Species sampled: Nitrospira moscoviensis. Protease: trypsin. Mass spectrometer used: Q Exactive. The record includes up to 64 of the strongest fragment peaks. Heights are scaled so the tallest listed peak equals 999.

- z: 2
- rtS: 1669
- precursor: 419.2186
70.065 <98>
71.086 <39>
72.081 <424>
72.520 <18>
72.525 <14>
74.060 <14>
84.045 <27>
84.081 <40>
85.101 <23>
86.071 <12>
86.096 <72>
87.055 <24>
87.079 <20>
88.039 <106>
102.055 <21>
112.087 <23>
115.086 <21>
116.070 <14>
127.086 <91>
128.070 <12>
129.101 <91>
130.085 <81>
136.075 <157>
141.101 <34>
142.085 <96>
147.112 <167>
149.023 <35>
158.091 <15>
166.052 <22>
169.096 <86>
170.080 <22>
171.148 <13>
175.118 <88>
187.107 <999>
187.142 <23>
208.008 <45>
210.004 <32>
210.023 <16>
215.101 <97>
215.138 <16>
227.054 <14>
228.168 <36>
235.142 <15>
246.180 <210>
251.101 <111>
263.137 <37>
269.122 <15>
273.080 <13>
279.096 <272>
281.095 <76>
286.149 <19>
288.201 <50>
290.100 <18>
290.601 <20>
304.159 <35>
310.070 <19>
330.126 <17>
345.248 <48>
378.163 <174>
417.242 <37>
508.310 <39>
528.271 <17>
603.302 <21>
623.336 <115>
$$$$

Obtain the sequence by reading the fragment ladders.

With m/z 419.2186 and charge 2+, the precursor has a neutral mass of 836.423 Da.

y ions: C-terminus first, starting mass water plus a proton (19.018):
y1 147.112: +128.094 = K
y2 246.180: +99.068 = V
y3 345.248: +99.068 = V
y4 508.310: +163.062 = Y
y5 623.336: +115.026 = D
From: last y ion; to: whole peptide (MH+); difference: 214.09 = a gap that could be D + V

We read the b series from the N-terminus, starting from a proton (1.007):
b2 215.101: +214.094 = a gap that could be D + V
b3 330.126: +115.025 = D

Sequence with mass gaps: [214.094]DYVVK.

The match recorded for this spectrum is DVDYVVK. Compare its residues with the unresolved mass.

- DV: calculated 214.095, observed 214.094
Total: 836.428 Da calculated, 836.423 Da from the precursor.

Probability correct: 98%
Assigned peaks: y1 147.112, y2 246.180, y3 345.248, y4 508.310, y5 623.336, b2 215.101, b3 330.126, y1-H2O 129.101, y1-NH3 130.085, y2-H2O 228.168, a1 88.039, a2 187.107, int YV-CO 235.142, int DY-CO 251.101, int YV 263.137, int DY 279.096, int VDY 378.163, immonium V 72.081, immonium K-NH3 84.081, immonium Y 136.075